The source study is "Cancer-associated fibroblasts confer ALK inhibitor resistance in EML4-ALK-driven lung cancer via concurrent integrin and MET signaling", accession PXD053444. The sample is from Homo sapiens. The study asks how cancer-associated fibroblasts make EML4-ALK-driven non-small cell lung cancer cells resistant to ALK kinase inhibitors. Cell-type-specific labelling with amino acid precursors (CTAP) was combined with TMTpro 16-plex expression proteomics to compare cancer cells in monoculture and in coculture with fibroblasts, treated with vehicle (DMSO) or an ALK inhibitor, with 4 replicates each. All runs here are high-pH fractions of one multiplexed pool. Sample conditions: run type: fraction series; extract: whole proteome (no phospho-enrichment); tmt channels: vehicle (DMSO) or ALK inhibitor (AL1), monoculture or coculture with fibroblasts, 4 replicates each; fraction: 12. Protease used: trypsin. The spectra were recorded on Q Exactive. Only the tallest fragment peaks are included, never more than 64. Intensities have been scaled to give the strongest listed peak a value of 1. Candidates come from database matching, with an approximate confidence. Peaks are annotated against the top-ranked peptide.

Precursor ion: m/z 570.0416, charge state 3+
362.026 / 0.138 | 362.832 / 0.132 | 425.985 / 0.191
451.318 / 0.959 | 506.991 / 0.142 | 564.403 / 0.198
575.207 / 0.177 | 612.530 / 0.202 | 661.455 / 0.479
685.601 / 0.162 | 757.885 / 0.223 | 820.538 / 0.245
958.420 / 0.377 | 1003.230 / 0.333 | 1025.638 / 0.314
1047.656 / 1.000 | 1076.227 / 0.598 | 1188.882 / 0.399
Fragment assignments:
451.318 y_1+
564.403 y_2+
661.455 y_3+
820.538 b_4+
1047.656 b_6+
Candidate: [TMTpro]-RFLVLNPIK[TMTpro] (confidence 0.98)
Elemental formula: C69[13C]14H140N16[15N]4O17
Theoretical neutral mass: 1707.1056 Da
Error: -1.6 ppm
Intensity explained: 46%
Protein match: MAP/microtubule affinity-regulating kinase 3 (MARK3, P27448)
Location: 286-294
Species: Homo sapiens
Observed mass: 1707.103 Da